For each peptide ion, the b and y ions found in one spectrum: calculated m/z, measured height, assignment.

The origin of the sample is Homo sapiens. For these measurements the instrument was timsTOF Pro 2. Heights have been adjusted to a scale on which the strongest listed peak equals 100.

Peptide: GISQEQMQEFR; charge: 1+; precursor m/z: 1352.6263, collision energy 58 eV
    322.187(55) (y2)
    579.289(16) (y4)
    838.388(14) (y6)
    967.430(100) (y7)
    1031.446(14) (b9)

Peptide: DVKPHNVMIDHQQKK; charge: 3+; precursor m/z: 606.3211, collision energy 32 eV
    346.180(89) (b6²⁺)
    395.714(53) (b7²⁺)
    403.266(31) (y3)
    461.234(57) (b8²⁺)
    514.271(60) (y8²⁺)
    531.325(25) (y4)
    577.309(36) (b5)
    620.827(33) (y10²⁺)
    668.384(44) (y5)
    689.356(42) (y11²⁺)
    691.352(40) (b6)
    707.848(100) (b12²⁺)
    737.883(98) (y12²⁺)
    783.411(39) (y6)
    801.930(25) (y13²⁺)
    896.495(8) (y7)
    921.461(40) (b8)
    1027.535(8) (y8)
    1126.604(43) (y9)
    1149.572(40) (b10)
    1240.647(40) (y10)

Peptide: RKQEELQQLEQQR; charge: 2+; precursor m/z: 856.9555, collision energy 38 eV
    431.236(100) (y3)
    542.305(19) (b4)
    671.347(18) (b5)
    1042.564(16) (y8)
    1171.607(34) (y9)
    1282.675(18) (b10)
    1556.803(45) (y12)

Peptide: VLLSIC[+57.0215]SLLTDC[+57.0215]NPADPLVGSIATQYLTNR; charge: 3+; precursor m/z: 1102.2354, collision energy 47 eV
    390.210(67) (y3)
    503.294(88) (y4)
    666.357(44) (y5)
    766.925(86) (y14²⁺)
    773.423(35) (b7)
    794.416(29) (y6)
    895.463(100) (y7)
    908.484(42) (y17²⁺)
    966.500(88) (y8)
    999.591(35) (b9)
    1045.520(57) (y19²⁺)
    1103.034(86) (y20²⁺)
    1223.638(53) (y11)
    1322.706(35) (y12)
    1375.696(15) (b12)
    1532.843(14) (y14)

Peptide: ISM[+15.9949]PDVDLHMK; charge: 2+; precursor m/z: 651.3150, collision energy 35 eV
    201.123(31) (b2)
    278.153(58) (y2)
    415.212(69) (y3)
    528.296(49) (y4)
    643.323(41) (y5)
    742.392(11) (y6)
    857.419(26) (y7)
    887.418(51) (b8)
    954.471(100) (y8)
    1188.539(52) (y10)

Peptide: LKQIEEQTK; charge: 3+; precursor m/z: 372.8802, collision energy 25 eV
    242.186(24) (b2)
    248.160(57) (y2)
    370.245(100) (b3)
    483.329(59) (b4)
    502.275(47) (y8²⁺)
    505.262(84) (y4)
    634.304(26) (y5)
    747.388(12) (y6)
    875.447(35) (y7)

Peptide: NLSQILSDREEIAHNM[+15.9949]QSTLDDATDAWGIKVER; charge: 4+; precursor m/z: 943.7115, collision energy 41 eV
    351.219(60) (y6²⁺)
    403.230(12) (y3)
    444.259(70) (y7²⁺)
    479.777(85) (y8²⁺)
    531.325(30) (y4)
    556.309(28) (b5)
    587.814(75) (y10²⁺)
    623.333(66) (y11²⁺)
    644.409(56) (y5)
    701.430(28) (y6)
    735.383(22) (b13²⁺)
    794.902(100) (y14²⁺)
    887.510(15) (y7)
    888.942(37) (y16²⁺)
    958.547(12) (y8)
    1073.574(11) (y9)
    1083.510(45) (y19²⁺)
    1174.621(62) (y10)
    1264.090(12) (b22²⁺)
    1443.165(58) (b26²⁺)
    1469.759(11) (b13)
    1475.713(49) (y13)
    1606.818(11) (b14)

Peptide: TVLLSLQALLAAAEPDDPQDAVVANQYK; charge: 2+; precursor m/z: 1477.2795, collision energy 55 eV
    438.235(74) (y3)
    552.278(55) (y4)
    623.315(100) (y5)
    722.383(68) (y6)
    821.452(52) (y7)
    826.503(37) (b8)
    939.587(53) (b9)
    1007.516(32) (y9)
    1052.671(12) (b10)
    1123.708(44) (b11)
    1194.746(36) (b12)
    1232.627(11) (y11)
    1265.783(34) (b13)
    1394.825(13) (b14)
    1559.734(11) (y14)
    1688.776(38) (y15)

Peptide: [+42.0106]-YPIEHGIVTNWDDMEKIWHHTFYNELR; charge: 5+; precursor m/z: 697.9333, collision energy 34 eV
    288.203(67) (y2)
    421.214(8) (y6²⁺)
    531.289(8) (y4)
    540.267(100) (y8²⁺)
    608.797(49) (y9²⁺)
    694.352(26) (y5)
    758.378(32) (y11²⁺)
    822.426(19) (y12²⁺)
    841.420(31) (y6)
    852.425(8) (b7)
    942.468(32) (y7)
    952.467(17) (y14²⁺)
    1067.494(37) (y16²⁺)
    1079.527(39) (y8)
    1135.533(59) (b18²⁺)
    1217.555(24) (y18²⁺)
    1352.663(8) (b11)
    1402.665(23) (y10)